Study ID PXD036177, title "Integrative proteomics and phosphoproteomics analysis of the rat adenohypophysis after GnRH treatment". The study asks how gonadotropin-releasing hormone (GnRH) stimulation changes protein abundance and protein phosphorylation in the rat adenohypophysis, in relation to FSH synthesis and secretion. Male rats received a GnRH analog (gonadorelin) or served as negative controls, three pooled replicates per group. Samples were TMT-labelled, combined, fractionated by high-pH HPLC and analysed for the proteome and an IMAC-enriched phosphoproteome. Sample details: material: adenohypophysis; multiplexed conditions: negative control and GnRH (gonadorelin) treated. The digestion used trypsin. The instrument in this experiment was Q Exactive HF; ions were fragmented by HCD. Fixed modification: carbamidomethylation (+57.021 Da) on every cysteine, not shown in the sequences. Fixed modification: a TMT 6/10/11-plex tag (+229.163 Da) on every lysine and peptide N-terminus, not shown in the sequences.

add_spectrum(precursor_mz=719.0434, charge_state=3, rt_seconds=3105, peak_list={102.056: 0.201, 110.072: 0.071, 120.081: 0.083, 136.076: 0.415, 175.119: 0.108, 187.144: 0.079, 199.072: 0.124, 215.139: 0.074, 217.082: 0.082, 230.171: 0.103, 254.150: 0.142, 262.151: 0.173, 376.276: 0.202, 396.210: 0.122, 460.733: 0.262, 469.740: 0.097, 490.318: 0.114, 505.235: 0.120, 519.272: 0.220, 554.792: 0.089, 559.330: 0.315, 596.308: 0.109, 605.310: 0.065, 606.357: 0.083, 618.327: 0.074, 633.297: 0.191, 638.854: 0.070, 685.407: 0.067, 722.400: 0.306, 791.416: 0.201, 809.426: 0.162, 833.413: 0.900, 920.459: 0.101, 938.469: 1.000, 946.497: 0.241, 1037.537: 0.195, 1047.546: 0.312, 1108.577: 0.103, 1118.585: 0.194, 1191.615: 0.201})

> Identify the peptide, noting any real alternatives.
DTIYSEVATLISQNESR - 0.99

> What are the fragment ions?
175.119 = y1, 262.151 = y2, 505.235 = y4, 633.297 = y5, 833.413 = y7, 946.497 = y8, 1047.546 = y9, 1118.585 = y10, 559.330 = b3, 722.400 = b4, 809.426 = b5, 938.469 = b6, 1037.537 = b7, 1108.577 = b8, 791.416 = b5-H2O, 920.459 = b6-H2O, 1191.615 = b9-H2O, 187.144 = internal TI-CO, 199.072 = internal SE-H2O, 215.139 = internal TI, 217.082 = internal SE, 102.056 = immonium E, 136.076 = immonium Y, 230.171 = cleaved tag

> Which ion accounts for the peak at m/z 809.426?
m/z 809.426 corresponds to b5, i.e. the first 5 residues (DTIYS), charge 1+.

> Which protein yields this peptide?
Pericentriolar material 1 (Pcm1, A0A8I5ZUW5), residues 1482 to 1498.